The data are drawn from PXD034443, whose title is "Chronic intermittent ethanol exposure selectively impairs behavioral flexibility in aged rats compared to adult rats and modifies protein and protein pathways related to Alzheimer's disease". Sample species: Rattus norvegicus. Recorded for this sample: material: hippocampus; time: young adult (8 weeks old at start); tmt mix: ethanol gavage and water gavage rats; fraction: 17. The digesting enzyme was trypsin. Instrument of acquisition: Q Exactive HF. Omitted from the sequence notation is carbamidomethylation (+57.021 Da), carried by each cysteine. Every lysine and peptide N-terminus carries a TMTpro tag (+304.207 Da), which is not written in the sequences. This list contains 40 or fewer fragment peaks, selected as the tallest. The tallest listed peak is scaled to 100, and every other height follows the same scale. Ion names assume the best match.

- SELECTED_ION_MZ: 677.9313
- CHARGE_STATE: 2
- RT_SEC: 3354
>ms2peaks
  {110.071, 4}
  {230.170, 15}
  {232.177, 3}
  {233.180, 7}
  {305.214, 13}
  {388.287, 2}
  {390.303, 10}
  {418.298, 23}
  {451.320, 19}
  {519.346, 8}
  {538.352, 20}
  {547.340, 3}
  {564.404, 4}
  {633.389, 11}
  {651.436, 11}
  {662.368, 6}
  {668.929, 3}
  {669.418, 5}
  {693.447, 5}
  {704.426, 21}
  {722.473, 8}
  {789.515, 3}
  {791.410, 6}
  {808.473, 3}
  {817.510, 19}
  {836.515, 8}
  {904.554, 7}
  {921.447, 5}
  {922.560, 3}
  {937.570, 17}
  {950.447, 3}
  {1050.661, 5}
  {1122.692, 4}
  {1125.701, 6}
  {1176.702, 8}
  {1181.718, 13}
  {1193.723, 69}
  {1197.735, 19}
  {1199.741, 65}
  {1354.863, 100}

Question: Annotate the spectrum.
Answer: y1 +K = 451.320 | y2 +S = 538.352 | y3 +L = 651.436 | y4 +A = 722.473 | y5 +N = 836.515 | y6 +T = 937.570 | b1 +L = 418.298 | b2 +T = 519.346 | b3 +N = 633.389 | b4 +A = 704.426 | b5 +L = 817.510 | a1 = 390.303 | a5 = 789.515 | precursor-18^2 = 668.929 | precursor-17^2 = 669.418 | precursor = 1354.863 | cleaved tag = 305.214

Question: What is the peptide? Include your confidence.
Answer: LTNALSK, 99%

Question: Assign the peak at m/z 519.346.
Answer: m/z 519.346 corresponds to b2, i.e. the first 2 residues (LT), charge 1+.

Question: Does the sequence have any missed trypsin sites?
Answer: Zero missed sites.

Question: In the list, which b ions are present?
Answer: b1, b2, b3, b4 and b5.

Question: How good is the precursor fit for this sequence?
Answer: The calculated m/z is 677.9311, so the error is +0.3 ppm.